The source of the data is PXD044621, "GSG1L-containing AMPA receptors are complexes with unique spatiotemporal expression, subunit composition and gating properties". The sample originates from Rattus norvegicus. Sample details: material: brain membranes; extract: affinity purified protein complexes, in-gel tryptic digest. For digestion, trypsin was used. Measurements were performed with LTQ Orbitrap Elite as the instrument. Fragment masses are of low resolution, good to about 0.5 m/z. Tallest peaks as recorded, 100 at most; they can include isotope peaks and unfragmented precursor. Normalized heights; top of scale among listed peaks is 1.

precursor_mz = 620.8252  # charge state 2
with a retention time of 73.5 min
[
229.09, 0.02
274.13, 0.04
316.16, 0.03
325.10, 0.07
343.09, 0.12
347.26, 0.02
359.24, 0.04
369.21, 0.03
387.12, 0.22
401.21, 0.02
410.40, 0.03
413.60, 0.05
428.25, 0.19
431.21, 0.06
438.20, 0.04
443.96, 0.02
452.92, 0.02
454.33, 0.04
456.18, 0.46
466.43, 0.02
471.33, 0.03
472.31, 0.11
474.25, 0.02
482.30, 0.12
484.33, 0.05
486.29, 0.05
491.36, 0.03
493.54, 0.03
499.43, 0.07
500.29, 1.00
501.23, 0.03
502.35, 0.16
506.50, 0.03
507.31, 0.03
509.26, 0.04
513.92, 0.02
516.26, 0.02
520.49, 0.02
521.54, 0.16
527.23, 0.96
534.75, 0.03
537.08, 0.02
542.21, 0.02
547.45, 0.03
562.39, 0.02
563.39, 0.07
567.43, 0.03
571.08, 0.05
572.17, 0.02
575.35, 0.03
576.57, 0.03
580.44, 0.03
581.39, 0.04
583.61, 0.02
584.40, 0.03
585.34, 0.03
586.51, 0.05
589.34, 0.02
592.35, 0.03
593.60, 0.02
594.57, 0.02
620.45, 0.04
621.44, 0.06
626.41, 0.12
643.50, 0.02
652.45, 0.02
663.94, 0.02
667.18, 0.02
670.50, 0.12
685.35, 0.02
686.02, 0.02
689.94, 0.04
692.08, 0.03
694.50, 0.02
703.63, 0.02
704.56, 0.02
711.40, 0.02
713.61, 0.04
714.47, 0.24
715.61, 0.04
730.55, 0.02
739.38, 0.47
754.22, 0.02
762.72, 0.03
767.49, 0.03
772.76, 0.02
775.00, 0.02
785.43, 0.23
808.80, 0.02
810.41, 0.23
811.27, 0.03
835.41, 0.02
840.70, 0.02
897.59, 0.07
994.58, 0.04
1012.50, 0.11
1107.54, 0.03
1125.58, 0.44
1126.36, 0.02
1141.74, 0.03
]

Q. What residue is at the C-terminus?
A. The residue is proline (P).

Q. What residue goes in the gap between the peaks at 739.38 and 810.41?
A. That is a gap of 71.03, so it matches alanine (A) (residue mass 71.04).

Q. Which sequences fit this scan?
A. (-17.03)-QSSGLAVIASDLP (0.99)

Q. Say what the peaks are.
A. y_2 +LP 229.09; y_4 +SD 431.21; y_5 +A 502.35; y_7 +VI 714.47; y_8 +A 785.43; b_4 343.09; b_5 +L 456.18; b_6 +A 527.23; b_7 +V 626.41; b_8 +I 739.38; b_9 +A 810.41; b_10 +S 897.59; b_11 +D 1012.50; b_12 +L 1125.58; y_5-H2O 484.33; y_8-H2O 767.49; b_4-H2O 325.10; b_5-H2O 438.20; b_6-H2O 509.26; b_11-H2O 994.58; b_12-H2O 1107.54; a_5 428.25; y_7 iso1 715.61; b_9 iso1 811.27

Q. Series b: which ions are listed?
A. b4, b5, b6, b7, b8, b9, b10, b11 and b12.

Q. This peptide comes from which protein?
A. Glutamate receptor 4 (Gria4, P19493), residues 890 to 902.

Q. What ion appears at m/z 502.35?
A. The identity of the m/z 502.35 peak is y_5: the last 5 residues (ASDLP), charge 1+.